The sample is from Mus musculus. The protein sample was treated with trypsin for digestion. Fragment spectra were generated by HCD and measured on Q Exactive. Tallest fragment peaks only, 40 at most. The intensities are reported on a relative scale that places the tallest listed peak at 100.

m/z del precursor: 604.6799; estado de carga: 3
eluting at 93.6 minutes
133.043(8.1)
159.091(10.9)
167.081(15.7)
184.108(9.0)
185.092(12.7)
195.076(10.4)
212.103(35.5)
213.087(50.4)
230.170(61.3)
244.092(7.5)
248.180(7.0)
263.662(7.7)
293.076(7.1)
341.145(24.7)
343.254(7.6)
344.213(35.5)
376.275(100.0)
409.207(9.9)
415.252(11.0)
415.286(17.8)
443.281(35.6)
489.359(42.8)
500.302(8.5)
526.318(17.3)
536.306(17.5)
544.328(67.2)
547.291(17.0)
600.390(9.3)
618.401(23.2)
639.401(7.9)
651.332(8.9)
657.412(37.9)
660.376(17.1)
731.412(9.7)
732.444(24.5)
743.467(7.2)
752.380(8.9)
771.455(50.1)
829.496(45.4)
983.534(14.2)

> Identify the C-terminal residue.
Lysine, symbol K.

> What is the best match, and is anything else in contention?
#1 (tmt)-NVTLNPDPNEIK(tmt) 0.99

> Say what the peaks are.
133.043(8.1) ?
159.091(10.9) ?
167.081(15.7) ?
184.108(9.0) internal-NP-CO
185.092(12.7) internal-PD-CO
195.076(10.4) ?
212.103(35.5) internal-NP
213.087(50.4) internal-PD
230.170(61.3) whole tag
244.092(7.5) internal-NE
248.180(7.0) ?
263.662(7.7) ?
293.076(7.1) ?
341.145(24.7) internal-PNE
343.254(7.6) ?
344.213(35.5) b1
376.275(100.0) y1
409.207(9.9) ?
415.252(11.0) y5^2
415.286(17.8) a2
443.281(35.6) b2
489.359(42.8) y2
500.302(8.5) ?
526.318(17.3) b3-H2O
536.306(17.5) ?
544.328(67.2) b3
547.291(17.0) ?
600.390(9.3) y3-H2O
618.401(23.2) y3
639.401(7.9) b4-H2O
651.332(8.9) ?
657.412(37.9) b4
660.376(17.1) ?
731.412(9.7) ?
732.444(24.5) y4
743.467(7.2) ?
752.380(8.9) ?
771.455(50.1) b5
829.496(45.4) y5
983.534(14.2) b7

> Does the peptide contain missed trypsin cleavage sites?
None were missed.